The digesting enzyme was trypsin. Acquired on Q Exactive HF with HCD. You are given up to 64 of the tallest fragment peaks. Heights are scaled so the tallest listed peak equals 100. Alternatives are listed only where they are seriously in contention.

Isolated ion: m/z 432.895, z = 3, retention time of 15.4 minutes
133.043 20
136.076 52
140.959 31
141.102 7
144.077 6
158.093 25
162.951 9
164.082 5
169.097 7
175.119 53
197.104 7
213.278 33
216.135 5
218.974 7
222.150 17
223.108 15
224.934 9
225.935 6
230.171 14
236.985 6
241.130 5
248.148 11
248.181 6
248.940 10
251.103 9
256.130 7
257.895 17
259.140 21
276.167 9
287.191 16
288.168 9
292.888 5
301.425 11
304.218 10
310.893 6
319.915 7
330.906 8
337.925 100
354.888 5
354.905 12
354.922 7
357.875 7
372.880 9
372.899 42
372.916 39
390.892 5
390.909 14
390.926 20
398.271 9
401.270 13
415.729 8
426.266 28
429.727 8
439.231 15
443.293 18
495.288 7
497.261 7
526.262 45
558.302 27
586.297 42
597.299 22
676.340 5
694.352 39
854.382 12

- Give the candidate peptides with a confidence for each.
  {"(tmt)-GRC(cam)PASYTR": "99%"}

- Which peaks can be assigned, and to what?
  Imm-C(cam) at 133.04; Imm-Y at 136.08; int PA-28 at 141.10; y1-17 at 158.09; int PA at 169.10; y1 at 175.12; b2^2 at 222.15; int SY-28 at 223.11; cleaved tag at 230.17; int SY at 251.10; int PAS at 256.13; y2-17 at 259.14; y2 at 276.17; b1 at 287.19; b2-17 at 426.27; b6^2 at 429.73; y3 at 439.23; b2 at 443.29; y4 at 526.26; b3-17 at 586.30; y5 at 597.30; y6-18 at 676.34; y6 at 694.35; y7 at 854.38